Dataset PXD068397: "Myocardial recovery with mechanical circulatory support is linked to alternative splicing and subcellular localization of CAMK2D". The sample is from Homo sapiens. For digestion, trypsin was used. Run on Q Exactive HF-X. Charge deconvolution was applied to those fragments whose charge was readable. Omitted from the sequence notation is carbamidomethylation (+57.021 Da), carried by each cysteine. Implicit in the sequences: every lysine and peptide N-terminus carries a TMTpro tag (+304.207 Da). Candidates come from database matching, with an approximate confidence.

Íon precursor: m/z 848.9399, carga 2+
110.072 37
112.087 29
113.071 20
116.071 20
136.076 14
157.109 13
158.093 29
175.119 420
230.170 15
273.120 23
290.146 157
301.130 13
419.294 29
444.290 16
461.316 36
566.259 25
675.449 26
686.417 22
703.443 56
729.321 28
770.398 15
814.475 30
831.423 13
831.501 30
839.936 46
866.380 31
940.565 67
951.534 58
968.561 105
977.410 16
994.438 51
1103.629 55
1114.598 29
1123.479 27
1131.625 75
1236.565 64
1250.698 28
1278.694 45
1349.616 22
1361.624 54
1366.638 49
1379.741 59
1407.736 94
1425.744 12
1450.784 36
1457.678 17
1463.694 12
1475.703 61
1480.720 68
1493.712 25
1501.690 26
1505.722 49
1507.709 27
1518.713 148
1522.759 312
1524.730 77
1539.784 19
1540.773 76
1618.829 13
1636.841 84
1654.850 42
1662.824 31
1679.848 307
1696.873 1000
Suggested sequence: RIEQHYFEDR (prob. 99%)
Elemental formula: C69[13C]7H114N20[15N]2O22 | Calculated mass: 1695.8654 Da | Precursor mass error: -0.1 ppm | Matched intensity: 70% | Bond coverage: 9 of 9 | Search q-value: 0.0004 | Taxon: Homo sapiens | Order not shown by the fragments: none
Identified fragments:
- 110.07: immonium H
- 112.09: immonium R-NH3
- 136.08: immonium Y
- 157.11: y(1)-H2O
- 158.09: y(1)-NH3
- 175.12: y(1)
- 273.12: y(2)-NH3
- 290.15: y(2)
- 301.13: int HY
- 461.32: b(1)
- 566.26: y(4)
- 675.45: a(3)
- 686.42: b(3)-NH3
- 703.44: b(3)
- 729.32: y(5)
- 814.48: b(4)-NH3
- 831.50: b(4)
- 839.94: prec-H2O(2+)
- 866.38: y(6)
- 940.57: a(5)
- 951.53: b(5)-NH3
- 968.56: b(5)
- 977.41: y(7)-NH3
- 994.44: y(7)
- 1103.63: a(6)
- 1114.60: b(6)-NH3
- 1123.48: y(8)
- 1131.63: b(6)
- 1236.57: y(9)
- 1250.70: a(7)
- 1278.69: b(7)
- 1379.74: a(8)
- 1407.74: b(8)
- 1522.76: b(9)
- 1696.87: prec